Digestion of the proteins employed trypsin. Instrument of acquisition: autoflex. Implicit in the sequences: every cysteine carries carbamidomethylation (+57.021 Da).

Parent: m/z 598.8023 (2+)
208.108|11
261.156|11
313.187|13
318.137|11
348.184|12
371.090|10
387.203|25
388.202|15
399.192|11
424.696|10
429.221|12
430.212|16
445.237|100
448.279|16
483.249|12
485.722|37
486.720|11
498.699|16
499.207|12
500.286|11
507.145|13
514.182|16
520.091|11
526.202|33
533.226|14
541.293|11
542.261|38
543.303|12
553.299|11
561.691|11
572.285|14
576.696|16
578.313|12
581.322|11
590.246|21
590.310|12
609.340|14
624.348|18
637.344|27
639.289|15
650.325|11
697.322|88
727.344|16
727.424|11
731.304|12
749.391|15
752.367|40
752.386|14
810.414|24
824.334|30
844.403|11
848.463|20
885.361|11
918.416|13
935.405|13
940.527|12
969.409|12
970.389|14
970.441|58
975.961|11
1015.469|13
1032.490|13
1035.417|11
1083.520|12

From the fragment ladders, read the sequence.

The precursor m/z of 598.8023 at charge 2+ translates to a neutral mass of 1195.590 Da.

y ladder, read from the C-terminal end, beginning with water plus a proton (19.018):
y2 261.156: +242.138 = a gap that may be E + L/I, or K + N (this step gives no order)
y3 348.184: +87.028 = S
y4 445.237: +97.053 = P
y6 697.322: +252.085 = a gap that may be D + H (this step gives no order)
y7 810.414: +113.092 = L/I
y8 970.441: +160.027 = C(+57.02)
y9 1083.520: +113.079 = L/I
Remaining mass between the last y ion and MH+: 113.08 = L/I

Beginning at a proton (1.007), read the b ions from the N-terminus:
b? 387.203: +386.196 = residues not identified by this step
b? 500.286: +113.083 = L/I
b? 637.344: +137.058 = H
b? 752.367: +115.023 = D

So far the sequence reads LLCLHDPS[242.138 Da], with masses in place of the unread parts. Each L may be isoleucine.

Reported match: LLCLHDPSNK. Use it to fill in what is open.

Gap 242.138 -> NK (242.138)
The whole peptide comes to 1195.602 Da, against 1195.590 measured.

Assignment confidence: almost certain
Fragment assignments:
ion	m/z
y4	445.24
y6	697.32
y8	970.44
b6	752.37
y9^2	542.26
y8^2	485.72
internal CLHD	526.20
b5	637.34
b3	387.20
y7	810.41
b9-H2O	1032.49
y3	348.18
y9	1083.52
b4	500.29
y2	261.16